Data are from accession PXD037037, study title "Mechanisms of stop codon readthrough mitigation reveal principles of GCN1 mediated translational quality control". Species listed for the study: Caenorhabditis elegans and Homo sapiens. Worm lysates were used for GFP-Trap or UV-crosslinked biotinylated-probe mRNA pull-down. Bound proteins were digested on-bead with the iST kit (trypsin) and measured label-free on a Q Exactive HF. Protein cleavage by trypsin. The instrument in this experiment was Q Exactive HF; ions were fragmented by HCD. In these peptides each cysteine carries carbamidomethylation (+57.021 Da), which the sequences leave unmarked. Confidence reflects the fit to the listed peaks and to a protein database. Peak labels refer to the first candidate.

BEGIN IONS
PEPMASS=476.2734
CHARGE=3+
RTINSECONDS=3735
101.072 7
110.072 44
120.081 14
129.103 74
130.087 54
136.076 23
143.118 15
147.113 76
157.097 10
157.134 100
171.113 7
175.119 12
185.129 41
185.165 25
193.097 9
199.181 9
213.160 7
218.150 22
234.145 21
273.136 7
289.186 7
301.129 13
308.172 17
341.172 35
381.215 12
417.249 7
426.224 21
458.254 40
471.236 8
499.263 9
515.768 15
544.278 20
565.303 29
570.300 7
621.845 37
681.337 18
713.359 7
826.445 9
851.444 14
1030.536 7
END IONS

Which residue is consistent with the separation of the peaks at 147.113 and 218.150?
Spacing 71.037 -> alanine (A), residue mass 71.037.

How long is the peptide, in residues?
A total of 13 residues.

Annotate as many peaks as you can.
a2 = 157.134; y1 = 147.113; y1-H2O = 129.103; y1-NH3 = 130.087; b2 = 185.129; y8++ = 458.254; y11++ = 621.845; y10++ = 565.303; internal-LV-CO = 185.165; y2 = 218.150; y9++ = 515.768; internal-VDQR = 499.263; immonium Q = 101.072; y3 = 289.186; internal-LV = 213.160; y4 = 417.249; y9 = 1030.536

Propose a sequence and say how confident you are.
* ALLVDQRVDQAAK, 99%

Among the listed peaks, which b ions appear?
b2.